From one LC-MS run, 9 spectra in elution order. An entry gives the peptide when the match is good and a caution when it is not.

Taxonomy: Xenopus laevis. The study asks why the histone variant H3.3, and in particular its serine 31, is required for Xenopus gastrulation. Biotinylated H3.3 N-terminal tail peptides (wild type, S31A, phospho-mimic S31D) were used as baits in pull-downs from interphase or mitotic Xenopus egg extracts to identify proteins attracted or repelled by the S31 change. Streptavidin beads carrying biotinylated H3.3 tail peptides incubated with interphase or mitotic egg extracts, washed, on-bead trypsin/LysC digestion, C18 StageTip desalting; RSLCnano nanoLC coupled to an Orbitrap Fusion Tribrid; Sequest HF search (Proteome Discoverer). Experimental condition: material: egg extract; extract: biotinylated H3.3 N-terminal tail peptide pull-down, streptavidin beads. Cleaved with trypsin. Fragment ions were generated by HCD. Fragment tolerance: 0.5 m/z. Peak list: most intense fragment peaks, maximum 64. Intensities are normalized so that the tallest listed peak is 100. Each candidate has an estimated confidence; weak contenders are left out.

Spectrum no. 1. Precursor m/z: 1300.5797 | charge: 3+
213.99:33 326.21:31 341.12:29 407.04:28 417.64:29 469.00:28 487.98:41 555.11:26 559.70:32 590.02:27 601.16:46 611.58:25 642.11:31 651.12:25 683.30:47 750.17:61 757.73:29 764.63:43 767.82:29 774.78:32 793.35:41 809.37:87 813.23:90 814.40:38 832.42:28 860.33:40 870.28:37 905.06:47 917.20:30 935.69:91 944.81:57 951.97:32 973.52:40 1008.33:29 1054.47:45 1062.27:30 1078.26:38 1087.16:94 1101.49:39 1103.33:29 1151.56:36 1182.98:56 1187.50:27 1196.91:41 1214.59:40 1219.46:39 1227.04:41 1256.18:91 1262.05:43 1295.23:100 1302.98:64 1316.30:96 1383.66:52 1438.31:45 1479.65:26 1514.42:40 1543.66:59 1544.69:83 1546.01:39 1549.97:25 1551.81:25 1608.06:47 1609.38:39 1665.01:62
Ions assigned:
1219.46: y12
1543.66: y29^2
1608.06: y30^2 +E
326.21: b3 +LVL
813.23: b7
767.82: y15^2 or b14-H2O^2
917.20: y18^2 or y9-NH3
814.40: b7 13C
Peptide call: LVLEDNEPPEDGDEEQQQNGEDKAPTSNADSELSAK isolated at M+1 [60%]

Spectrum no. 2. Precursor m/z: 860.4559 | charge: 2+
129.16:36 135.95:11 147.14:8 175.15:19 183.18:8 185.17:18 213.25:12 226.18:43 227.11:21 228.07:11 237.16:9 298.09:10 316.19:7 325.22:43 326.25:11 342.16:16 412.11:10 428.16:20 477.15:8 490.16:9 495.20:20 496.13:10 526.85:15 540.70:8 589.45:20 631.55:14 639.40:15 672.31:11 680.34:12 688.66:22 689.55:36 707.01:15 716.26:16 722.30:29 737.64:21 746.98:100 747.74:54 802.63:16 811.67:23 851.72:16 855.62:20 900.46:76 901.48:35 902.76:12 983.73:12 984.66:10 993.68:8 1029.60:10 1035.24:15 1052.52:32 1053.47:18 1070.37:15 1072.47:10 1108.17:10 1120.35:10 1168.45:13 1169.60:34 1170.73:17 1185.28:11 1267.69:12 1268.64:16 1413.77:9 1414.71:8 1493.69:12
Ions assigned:
175.15: y1 +R
490.16: y4 +EVS
589.45: y5 +V
900.46: y8 +PTL
1168.45: y10 +ST[Phospho]
1267.69: y11 +V
746.98: y13^2 +PQ
325.22: b3 +KVP
639.40: b6 +QVS
983.73: y9-H3PO4
1169.60: y11-H3PO4
689.55: y12-H2O^2
1493.69: y14-H3PO4
722.30: b7-H3PO4
631.55: b12-H3PO4^2
811.67: precursor-H3PO4^2
851.72: precursor-H2O^2
901.48: y8 13C
1170.73: y11-H3PO4 13C
Peptide call: KVPQVST[Phospho]PTLVEVSR [95%]

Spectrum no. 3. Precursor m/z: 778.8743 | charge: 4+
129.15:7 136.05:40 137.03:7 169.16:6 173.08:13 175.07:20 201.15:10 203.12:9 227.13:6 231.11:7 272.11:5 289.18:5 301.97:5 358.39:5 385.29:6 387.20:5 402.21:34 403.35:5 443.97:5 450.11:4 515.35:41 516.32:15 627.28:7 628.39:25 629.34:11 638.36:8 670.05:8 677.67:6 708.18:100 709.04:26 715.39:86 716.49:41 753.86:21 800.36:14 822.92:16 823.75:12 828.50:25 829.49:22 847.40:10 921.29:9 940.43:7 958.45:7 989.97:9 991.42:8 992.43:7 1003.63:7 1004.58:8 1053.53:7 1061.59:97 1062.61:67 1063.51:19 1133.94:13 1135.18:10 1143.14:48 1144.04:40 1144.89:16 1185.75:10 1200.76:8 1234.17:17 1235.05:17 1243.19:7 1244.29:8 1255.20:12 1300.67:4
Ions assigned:
175.07: y1 +R
289.18: y2 +N
402.21: y3 +L
515.35: y4 +I
628.39: y5 +L
715.39: y6 +S
358.39: y6^2
828.50: y7 +L
991.42: y8 +Y
1061.59: b19^2
708.18: b19^3
1143.14: b20^2 +Y
800.36: b21^3 +L
1243.19: b22^2 +S
272.11: y2-NH3
385.29: y3-NH3
1300.67: y11-H2O
1133.94: b20-H2O^2
1234.17: b22-H2O^2
129.15: a2
136.05: imm. Y
403.35: y3 13C
516.32: y4 13C
629.34: y5 13C
716.49: y6 13C
Peptide call: VGTRCCTKPESERM[Oxidation]PCT[Dehydrated]EDYLSLILNR [5%] or VGT[Dehydrated]RCCTKPESERM[Oxidation]PCTEDYLSLILNR [5%] or VGTRCCT[Dehydrated]KPESERM[Oxidation]PCTEDYLSLILNR [5%] or VGTRCCTKPESERM[Oxidation]PCTED[Dehydrated]YLSLILNR [5%]
The peaks do not settle the modification site.

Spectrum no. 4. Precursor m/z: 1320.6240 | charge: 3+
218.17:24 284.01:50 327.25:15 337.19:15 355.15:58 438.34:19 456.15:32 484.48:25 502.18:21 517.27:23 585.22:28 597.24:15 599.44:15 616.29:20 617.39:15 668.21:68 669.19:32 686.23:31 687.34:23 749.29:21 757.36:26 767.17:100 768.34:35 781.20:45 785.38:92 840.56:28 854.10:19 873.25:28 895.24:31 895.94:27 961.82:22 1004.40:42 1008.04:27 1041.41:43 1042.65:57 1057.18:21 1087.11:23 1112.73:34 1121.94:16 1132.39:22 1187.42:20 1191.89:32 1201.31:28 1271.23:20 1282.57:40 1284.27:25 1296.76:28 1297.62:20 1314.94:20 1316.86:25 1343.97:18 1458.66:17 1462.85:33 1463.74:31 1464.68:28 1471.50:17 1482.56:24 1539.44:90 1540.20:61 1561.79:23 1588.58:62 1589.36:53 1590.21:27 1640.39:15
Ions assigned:
218.17: y2 +AK
517.27: y5 +VAE
616.29: y6 +V
873.25: y9 +EGA
1041.41: y11 +PA
1112.73: y12 +A
1296.76: y14 +PS
284.01: b3 +PGE
355.15: b4 +A
456.15: b5 +T
585.22: b6 +E
686.23: b7 +T
785.38: b8 +V
895.24: b17^2
1057.18: b20^2 +PQV
1121.94: b21^2 +E
1462.85: y16-H3PO4
337.19: b4-H2O
668.21: b7-H2O
757.36: a8
1539.44: y31-H3PO4^2 or y30^2
1588.58: y31^2 or b32-H3PO4^2
1314.94: precursor-H2O^3
669.19: b7-H2O 13C
1297.62: y14 13C
Peptide call: PGEATETVPAAEQELHQPQVESAPS[Phospho]PSAPAEGAVVAEAK [30%] or PGEATETVPAAEQELHQPQVES[Phospho]APSPSAPAEGAVVAEAK [25%]
The peaks do not settle the modification site.

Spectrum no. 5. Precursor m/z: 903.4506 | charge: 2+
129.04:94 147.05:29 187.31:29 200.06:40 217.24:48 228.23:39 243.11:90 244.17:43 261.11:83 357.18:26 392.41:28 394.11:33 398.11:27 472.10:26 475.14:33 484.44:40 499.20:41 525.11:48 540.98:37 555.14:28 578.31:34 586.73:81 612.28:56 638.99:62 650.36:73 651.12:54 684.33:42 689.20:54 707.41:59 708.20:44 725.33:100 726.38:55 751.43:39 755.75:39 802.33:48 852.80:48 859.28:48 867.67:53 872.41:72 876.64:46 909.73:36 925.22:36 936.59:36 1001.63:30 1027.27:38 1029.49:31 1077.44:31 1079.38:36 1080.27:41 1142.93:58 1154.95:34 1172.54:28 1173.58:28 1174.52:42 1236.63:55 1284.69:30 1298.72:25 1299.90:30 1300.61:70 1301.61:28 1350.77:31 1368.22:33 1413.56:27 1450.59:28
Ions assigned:
261.11: y2 +EI
1080.27: y9
499.20: b4
612.28: b5 +I
725.33: b6 +I
872.41: b7 +M[Oxidation]
1172.54: b10 +GNE
1300.61: b11 +Q
1413.56: b12 +L
129.04: a1
228.23: a2
707.41: b6-H2O or b12^2
726.38: b6 13C
1301.61: b11 13C
Peptide call: RVNEIIM[Oxidation]GNEQLMEI isolated at M+1 [99%]

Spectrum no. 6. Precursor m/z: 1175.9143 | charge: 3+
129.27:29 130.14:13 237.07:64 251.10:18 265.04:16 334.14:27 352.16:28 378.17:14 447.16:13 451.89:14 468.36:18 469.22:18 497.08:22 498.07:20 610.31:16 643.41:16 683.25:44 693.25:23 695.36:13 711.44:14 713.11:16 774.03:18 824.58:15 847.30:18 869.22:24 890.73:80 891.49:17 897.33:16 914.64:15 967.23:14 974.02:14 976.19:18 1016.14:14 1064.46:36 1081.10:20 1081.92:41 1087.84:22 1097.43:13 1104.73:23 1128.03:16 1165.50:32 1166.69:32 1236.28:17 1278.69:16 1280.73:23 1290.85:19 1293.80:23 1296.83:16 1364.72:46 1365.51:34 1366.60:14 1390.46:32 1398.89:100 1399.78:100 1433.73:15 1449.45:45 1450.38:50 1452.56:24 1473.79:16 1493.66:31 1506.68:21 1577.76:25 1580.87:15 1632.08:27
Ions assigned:
468.36: y4
847.30: y7 +YTD
1104.73: y9 +QE
1364.72: y11 +PY
683.25: y11^2
643.41: y16^3
1236.28: y20^2
824.58: y20^3
1398.89: y23^2 +PDL
1449.45: y24^2 +T
1087.84: y27^3 +SYL
265.04: b2 +TY
352.16: b3 +S
1081.10: b18^2
129.27: y1-H2O
1433.73: y12-H2O
334.14: b3-H2O
711.44: b6-H2O
1580.87: b13-H2O
237.07: a2
610.31: b5-H2O or y15^3
Peptide call: TYSYLTPDLWKETVFTKSPYQEYTDHLAK isolated at M+1 [90%]

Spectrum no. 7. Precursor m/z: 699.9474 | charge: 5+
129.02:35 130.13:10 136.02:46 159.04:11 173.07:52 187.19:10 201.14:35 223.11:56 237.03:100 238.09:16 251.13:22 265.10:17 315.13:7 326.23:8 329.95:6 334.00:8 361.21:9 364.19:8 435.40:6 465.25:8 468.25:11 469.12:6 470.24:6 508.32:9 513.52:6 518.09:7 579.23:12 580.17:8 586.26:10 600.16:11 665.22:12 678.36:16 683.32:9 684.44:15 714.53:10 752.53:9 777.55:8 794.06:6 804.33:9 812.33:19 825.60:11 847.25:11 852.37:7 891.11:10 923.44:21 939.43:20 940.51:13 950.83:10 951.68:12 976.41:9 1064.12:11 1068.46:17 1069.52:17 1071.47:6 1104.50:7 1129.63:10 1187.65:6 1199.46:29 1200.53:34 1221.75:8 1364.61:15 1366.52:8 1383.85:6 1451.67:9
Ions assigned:
468.25: y4
684.44: y6 +TD
847.25: y7 +Y
976.41: y8 +E
1104.50: y9 +Q
1364.61: y11 +PY
1451.67: y12 +S
1064.12: y18^2
752.53: y19^3 +K
852.37: y21^3 +LW
1383.85: y23^2 +PD
265.10: b2 +TY
129.02: y1-H2O
201.14: y2-NH3
237.03: a2
600.16: y15^3 or a5
923.44: b8-H2O or b15^2
136.02: imm. Y
159.04: imm. W
Peptide call: TYSYLTPDLWKETVFAKSPYQEYTDHLAK isolated at M+1 [98%]

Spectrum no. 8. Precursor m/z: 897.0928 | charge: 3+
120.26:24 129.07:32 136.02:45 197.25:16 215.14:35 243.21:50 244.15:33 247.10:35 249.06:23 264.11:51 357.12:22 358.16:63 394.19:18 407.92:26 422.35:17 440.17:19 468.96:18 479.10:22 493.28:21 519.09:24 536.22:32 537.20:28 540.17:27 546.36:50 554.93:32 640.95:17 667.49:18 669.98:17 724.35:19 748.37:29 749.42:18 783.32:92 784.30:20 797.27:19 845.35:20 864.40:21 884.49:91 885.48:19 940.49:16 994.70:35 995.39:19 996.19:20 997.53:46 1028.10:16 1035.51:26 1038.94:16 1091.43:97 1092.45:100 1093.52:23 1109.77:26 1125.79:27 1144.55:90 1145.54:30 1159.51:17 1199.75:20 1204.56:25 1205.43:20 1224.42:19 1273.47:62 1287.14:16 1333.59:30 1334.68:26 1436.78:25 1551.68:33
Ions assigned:
519.09: y4
748.37: y6 +TK
1091.43: y9 +PMD
546.36: y9^2
1204.56: y10 +L
1333.59: y11 +E
667.49: y11^2
724.35: y12^2 +I
995.39: y17^2
1125.79: y20^2 +GGF
479.10: b4-NH3
536.22: b5-NH3
1224.42: b11-H2O
264.11: a2
845.35: y14^2 or y7-H2O
120.26: imm. F
136.02: imm. Y
749.42: y6 13C
1205.43: y10 13C
1334.68: y11 13C
Peptide call: QYFGGFGEIENIELPMDTKTNER isolated at M+1 [85%]

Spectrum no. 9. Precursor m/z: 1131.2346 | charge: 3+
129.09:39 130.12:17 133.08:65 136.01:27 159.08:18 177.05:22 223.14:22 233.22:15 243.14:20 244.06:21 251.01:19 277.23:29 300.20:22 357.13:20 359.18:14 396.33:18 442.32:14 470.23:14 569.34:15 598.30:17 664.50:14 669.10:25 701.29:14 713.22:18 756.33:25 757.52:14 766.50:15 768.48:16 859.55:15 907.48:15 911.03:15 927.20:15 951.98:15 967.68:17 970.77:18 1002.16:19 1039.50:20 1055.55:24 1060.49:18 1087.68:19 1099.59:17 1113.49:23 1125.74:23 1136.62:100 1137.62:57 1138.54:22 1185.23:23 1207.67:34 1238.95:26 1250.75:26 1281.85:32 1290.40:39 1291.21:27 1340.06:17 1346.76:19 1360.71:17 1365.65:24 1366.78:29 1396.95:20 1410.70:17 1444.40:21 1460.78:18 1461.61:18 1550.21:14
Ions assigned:
359.18: y3 +ALR
756.33: y6 +LFH
1039.50: y9 +PAD
1136.62: y10 +P
1207.67: y11 +A
1365.65: y13 +SA
1290.40: y25^2
1340.06: y26^2 +V
251.01: b2 +SY
713.22: b6
1410.70: b13
1460.78: y14-H2O
1281.85: y25-H2O^2
223.14: a2
136.01: imm. Y
757.52: y6 13C
1137.62: y10 13C
Peptide call: SYIEGYVPSQ[Deamidated]ADVAVFDALSAAPPADLFHALR [60%] or SYIEGYVPSQADVAVFDALSAAPPADLFHALR isolated at M+1 [10%]
Deamidation and a 13C precursor both add about 1 Da.